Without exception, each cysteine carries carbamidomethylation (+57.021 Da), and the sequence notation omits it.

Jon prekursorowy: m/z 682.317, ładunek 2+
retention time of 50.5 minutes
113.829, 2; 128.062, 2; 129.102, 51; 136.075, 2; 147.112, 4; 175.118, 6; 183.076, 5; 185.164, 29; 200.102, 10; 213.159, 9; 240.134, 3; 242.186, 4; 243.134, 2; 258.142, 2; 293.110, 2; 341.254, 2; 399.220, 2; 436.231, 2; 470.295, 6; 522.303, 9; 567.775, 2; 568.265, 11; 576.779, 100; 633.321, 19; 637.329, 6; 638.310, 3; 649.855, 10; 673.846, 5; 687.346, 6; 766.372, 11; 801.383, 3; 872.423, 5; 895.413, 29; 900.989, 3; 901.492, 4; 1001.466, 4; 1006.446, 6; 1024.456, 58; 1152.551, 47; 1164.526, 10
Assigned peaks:
129.102 y1-H2O+
136.075 imm(Y)
147.112 y1+
183.076 b2-NH3+
200.102 b2+
687.346 y5+
801.383 y6+
872.423 y7+
1001.466 y8+
1164.526 y9+
Candidate sequences:
#1 AQYEANPEQWK: 0.90
Chemical formula: C61H86N16O20 | Calculated mass: 1362.6204 Da | Intensity explained: 20% | Precursor neutral mass: 1362.619 Da | Stretches of unproven order: A1-Q2, P7-W10
Likely co-fragmented peptide: VIKEEEDSFLR [z=2] - y1+ 175.118, b2+ 213.159, b3+ 341.254, b4+ 470.295, y4+ 522.303, y5+ 637.329, y6+ 766.372, y7+ 895.413, y8+ 1024.456, y9+ 1152.551

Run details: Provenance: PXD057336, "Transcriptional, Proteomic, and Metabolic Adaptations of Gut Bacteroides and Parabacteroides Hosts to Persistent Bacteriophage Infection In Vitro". The protease here was trypsin. Which instrument and fragmentation? Orbitrap Exploris 480 and HCD.